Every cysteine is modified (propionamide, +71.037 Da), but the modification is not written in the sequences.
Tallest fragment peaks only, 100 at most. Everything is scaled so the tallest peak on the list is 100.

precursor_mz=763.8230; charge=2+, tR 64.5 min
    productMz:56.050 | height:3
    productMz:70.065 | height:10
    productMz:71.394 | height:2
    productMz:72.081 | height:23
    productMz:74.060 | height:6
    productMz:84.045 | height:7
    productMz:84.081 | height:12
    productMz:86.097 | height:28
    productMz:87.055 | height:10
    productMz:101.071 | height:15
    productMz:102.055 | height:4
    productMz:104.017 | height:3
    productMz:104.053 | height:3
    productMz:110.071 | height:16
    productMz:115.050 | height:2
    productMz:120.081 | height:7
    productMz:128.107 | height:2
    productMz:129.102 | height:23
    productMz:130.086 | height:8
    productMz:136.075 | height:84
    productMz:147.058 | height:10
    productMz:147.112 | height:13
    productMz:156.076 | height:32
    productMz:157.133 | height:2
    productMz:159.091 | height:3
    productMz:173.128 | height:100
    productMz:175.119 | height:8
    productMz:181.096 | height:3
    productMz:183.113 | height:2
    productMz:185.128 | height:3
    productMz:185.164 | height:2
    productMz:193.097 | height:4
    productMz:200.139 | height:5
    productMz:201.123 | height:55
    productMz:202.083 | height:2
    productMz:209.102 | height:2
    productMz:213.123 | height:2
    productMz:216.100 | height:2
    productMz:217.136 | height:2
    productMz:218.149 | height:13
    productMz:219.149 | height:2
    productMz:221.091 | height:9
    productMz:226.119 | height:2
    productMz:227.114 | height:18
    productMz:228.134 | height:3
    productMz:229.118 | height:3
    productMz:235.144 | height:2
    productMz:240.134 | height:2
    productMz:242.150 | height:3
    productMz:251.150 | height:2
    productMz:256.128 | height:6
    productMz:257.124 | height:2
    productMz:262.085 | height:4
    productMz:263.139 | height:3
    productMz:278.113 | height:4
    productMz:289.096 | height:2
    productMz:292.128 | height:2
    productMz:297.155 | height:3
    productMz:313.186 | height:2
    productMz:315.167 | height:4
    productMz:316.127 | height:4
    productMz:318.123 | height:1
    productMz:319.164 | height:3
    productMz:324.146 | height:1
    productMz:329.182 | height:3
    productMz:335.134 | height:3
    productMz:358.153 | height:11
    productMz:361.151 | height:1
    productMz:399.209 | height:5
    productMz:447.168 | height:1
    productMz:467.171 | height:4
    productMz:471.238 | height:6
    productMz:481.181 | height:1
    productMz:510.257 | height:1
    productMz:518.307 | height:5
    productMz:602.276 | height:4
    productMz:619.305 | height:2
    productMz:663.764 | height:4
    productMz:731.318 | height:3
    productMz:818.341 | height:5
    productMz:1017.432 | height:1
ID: TVYGGGCSEMLMAH (99%)
Share of listed intensity explained: 66% | Backbone bonds with an ion: 7 of 13 | Protein: T-complex protein 1 subunit beta (CCT2, P78371) | Protein positions: 406-419 | Neutral mass: 1525.631 Da | Residues the ladder does not order: T1-V2, Y3-S8
Interpreted peaks: 156.076: y1 | 227.114: y2 | 358.153: y3 | 471.238: y4 | 602.276: y5 | 731.318: y6 | 663.764: y12 2+ | 201.123: b2 | 209.102: y2-H2O | 183.113: b2-H2O | 74.060: a1 | 173.128: a2 | 87.055: GG-CO internal | 115.050: GG internal | 193.097: YG-CO internal | 221.091: YG internal | 235.144: VY-CO internal | 262.085: CS internal | 263.139: VY internal | 278.113: YGG internal | 289.096: GGC internal | 335.134: YGGG internal | 72.081: imm V | 84.045: imm E-H2O | 86.097: imm L/I | 102.055: imm E | 104.053: imm M | 110.071: imm H | 136.075: imm Y

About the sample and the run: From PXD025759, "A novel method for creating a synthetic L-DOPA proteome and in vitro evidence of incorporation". Sample: Homo sapiens. Recorded for this sample: strain: SH-SY5Y; material: cell lysate tryptic digest (pooled, untreated cells); treatment: none (unconverted control digest); dose: none. The sample was digested using trypsin. Mass spectrometer used: Q Exactive.